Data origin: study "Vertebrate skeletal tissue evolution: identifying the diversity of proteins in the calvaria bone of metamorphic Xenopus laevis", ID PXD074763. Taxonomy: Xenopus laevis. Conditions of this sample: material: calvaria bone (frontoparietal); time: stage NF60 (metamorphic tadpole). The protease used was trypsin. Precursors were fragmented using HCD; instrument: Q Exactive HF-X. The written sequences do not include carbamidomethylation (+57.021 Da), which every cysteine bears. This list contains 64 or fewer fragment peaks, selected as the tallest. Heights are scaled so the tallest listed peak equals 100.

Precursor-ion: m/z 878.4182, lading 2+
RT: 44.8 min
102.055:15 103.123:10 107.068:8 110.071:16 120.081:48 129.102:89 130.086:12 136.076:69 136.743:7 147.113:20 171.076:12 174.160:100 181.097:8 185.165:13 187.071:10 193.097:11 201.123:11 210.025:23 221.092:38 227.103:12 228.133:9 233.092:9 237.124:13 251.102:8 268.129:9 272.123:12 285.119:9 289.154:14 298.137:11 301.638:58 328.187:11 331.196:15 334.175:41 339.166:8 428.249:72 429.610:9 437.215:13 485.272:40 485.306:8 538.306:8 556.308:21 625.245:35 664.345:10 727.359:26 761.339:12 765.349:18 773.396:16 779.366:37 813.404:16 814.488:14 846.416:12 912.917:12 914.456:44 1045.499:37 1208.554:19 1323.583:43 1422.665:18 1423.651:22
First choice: YGIVDYMTEQAGPPSK
Conf.: 99%
Chemical formula: C78H118N18O26S
Intensity explained: 48%
Bond coverage: 12 of 15
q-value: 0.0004
Residues the ladder does not order: Y1-G2, E9-Q10, P14-S15
Identified fragments: y1 at 147.11; y3 at 331.20; y4 at 428.25; y5 at 485.27; y6 at 556.31; y8 at 813.40; y9 at 914.46; y10 at 1045.50; y11 at 1208.55; y12 at 1323.58; y13 at 1422.67; b2 at 221.09; b3 at 334.18; y1-H2O at 129.10; y1-NH3 at 130.09; a2 at 193.10; IVD internal at 328.19; GPPS internal at 339.17; Imm-E at 102.06; Imm-Y at 136.08